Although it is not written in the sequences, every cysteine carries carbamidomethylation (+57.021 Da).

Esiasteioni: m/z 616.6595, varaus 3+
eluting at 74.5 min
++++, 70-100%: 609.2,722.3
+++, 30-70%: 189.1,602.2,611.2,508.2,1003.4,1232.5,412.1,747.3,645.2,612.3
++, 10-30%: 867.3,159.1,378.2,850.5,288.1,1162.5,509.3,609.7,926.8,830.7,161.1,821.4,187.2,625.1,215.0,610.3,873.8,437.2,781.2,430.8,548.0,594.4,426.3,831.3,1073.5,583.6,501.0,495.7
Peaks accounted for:
a2	161.1
b2	189.1
y2-NH3	215.0
y3-NH3	378.2
y4	508.2
y5	609.2
y10(2+)	645.2
y6	722.3
y13-H2O(2+)	821.4
y13(2+)	830.7
y7	850.5
y14(2+)	873.8
Peptide: TSENKQYFKITLYGR, probability 0.99
PTMs: none | Formula: C84H130N22O25 | Precursor error: -0.6 ppm | Backbone bonds with an ion: 7 of 14 | Measured neutral mass: 1846.957 Da | Order not shown by the fragments: E3-K5, Q6-F8, L12-R15

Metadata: This sample is of Mus musculus origin. For digestion, trypsin was used. Fragments were measured at unit resolution, so match them within 0.5 m/z.